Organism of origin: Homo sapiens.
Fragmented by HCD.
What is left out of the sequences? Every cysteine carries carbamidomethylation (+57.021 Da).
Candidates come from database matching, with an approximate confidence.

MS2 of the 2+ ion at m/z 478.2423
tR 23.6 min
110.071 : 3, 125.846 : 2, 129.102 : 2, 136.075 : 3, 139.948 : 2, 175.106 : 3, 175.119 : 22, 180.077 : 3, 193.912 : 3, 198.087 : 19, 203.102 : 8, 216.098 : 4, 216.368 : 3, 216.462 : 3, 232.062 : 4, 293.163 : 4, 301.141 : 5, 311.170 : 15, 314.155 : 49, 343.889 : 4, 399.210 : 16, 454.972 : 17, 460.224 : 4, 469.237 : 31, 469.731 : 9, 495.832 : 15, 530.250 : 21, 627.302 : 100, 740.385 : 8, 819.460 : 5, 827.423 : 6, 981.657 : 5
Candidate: QSLPMSHR (confident, 99%)
Molecular formula: C39H66N14O12S; Mass error: -0.5 ppm; Share of listed intensity explained: 76%; Protein match: Pregnancy-specific beta-1-glycoprotein 8 (PSG8, Q9UQ74); Position in protein: 185-192; Observed mass: 954.470 Da; Order not fixed by the main ion series: S6-H7
Assigned peaks: 175.119 y1, 399.210 y3, 530.250 y4, 627.302 y5, 314.155 y5^2, 740.385 y6, 827.423 y7, 216.098 b2, 198.087 b2-H2O, 311.170 b3-H2O, 469.237 prec-H2O^2, 469.731 prec-NH3^2, 110.071 imm. H